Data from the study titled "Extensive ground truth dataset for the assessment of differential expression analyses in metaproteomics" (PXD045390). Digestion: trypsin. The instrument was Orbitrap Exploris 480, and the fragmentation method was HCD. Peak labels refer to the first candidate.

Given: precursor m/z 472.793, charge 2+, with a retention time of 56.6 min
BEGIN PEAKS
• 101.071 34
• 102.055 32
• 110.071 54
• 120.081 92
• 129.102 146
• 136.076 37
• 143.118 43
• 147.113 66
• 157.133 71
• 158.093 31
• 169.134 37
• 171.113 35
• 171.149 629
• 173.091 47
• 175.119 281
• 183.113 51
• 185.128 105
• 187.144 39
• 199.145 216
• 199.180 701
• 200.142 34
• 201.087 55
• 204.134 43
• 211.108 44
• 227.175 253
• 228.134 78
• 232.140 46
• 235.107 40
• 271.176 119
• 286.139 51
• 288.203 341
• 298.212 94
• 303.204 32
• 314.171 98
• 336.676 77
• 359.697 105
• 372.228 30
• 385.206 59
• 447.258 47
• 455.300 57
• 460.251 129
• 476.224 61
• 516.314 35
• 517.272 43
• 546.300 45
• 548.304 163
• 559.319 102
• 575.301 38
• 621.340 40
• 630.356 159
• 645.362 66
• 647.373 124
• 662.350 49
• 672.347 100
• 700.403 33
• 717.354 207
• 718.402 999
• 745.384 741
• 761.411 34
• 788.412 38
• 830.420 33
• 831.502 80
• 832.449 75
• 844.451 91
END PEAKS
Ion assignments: 718.402 is y8; 199.180 is a2; 227.175 is b2; 548.304 is y6; 129.102 is y1-H2O; 647.373 is y7; 298.212 is b3; 831.502 is y9; 147.113 is y1; 447.258 is y5; 204.134 is y2; 700.403 is y8-H2O; 303.204 is y3; 372.228 is y4-H2O
Match: IIAVTGSVGK
Match confidence: very high, 99%
Alternatives: nothing close
Modified residues: none | Molecular formula: C42H77N11O13 | Matched intensity: 35% | Cleavages seen: 8 of 9
Looks chimeric with: VVDAVGDIR/2 at m/z 472.26, with 175.119 is y1; 199.145 is b2; 288.203 is y2; 314.171 is b3; 385.206 is b4; 460.251 is y4; 559.319 is y5; 630.356 is y6; 745.384 is y7; 844.451 is y8